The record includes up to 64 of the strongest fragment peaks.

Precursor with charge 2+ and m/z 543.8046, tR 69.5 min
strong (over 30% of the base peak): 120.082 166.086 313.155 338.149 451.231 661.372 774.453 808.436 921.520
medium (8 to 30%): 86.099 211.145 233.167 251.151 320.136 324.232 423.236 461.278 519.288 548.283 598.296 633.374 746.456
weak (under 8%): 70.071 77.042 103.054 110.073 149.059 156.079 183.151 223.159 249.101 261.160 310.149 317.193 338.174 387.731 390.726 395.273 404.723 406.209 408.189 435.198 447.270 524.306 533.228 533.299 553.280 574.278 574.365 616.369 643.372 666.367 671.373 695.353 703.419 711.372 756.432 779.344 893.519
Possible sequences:
* AEHIPLLFF (0.99)
PTMs: none
Molecular formula: C55H79N11O12
Calculated mass: 1085.5910 Da
Precursor mass error: +3.4 ppm
Matched intensity: 81%
Bonds covered: 6 of 8
Protein match: All-trans-retinol 13,14-reductase (RETSAT, Q6NUM9)
Precursor neutral mass: 1085.595 Da
Order not fixed by the main ion series: A1-H3
Matched peaks:
b7: 774.45
b3: 338.15
b4: 451.23
imm F: 120.08
b6: 661.37
y2: 313.16
y1: 166.09
b8: 921.52
a4: 423.24
a7: 746.46
b3-H2O: 320.14
imm L/I: 86.10
b5: 548.28
internal-HI: 251.15
a6: 633.37
internal-LF-CO: 233.17
internal-IP: 211.15
internal-IPL: 324.23
imm H: 110.07
internal-LF: 261.16
internal-IP-CO: 183.15
b7-H2O: 756.43
b7++: 387.73
a3: 310.15

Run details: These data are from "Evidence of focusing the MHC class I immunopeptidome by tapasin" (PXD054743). Organism of origin: Homo sapiens. The study asks whether the peptide-editing chaperone tapasin focuses the MHC class I peptide repertoire toward high-affinity ligands. MHC class I peptides were eluted from 721.220 cells engineered to express tapasin and one of three closely related allomorphs: HLA-B*44:02 (tapasin dependent), HLA-B*44:05 (tapasin independent) or HLA-B*44:05 W147A (tapasin dependent). The peptides of each line were fractionated into pools and analysed by mass spectrometry. Sample conditions: strain: LCL 721.220; material: B-lymphoblast cell line; genotype: HLA-B*44:05 with tapasin; extract: MHC class I immunoaffinity purified peptides, acid eluted; fraction: 4. Digestion protocol: none (no protease). Spectrometer: TripleTOF 5600.